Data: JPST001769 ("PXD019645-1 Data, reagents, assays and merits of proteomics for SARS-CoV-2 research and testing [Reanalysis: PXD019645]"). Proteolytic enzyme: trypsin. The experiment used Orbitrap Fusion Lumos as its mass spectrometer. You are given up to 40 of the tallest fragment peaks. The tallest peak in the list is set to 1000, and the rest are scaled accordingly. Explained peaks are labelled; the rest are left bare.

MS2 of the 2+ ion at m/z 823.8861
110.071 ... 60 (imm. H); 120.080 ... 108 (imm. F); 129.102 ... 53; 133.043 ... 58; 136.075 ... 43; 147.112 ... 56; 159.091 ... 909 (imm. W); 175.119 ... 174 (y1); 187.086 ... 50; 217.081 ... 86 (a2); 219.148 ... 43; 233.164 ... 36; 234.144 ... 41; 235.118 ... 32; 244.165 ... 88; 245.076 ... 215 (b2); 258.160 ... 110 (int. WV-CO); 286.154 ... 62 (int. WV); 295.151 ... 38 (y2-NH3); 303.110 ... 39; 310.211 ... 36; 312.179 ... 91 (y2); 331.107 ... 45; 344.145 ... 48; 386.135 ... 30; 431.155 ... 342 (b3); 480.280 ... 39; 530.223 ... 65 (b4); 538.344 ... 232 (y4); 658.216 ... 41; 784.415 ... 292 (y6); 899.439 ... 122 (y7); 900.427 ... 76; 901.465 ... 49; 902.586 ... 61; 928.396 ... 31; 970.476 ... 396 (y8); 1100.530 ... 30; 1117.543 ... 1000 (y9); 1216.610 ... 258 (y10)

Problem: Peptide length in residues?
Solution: 13 residues long.

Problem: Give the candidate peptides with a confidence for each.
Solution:
* DEWVFADMDLLHR (confident, 99%)

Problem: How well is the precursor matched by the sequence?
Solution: Theory gives m/z 823.8852; the error is then +1.1 ppm.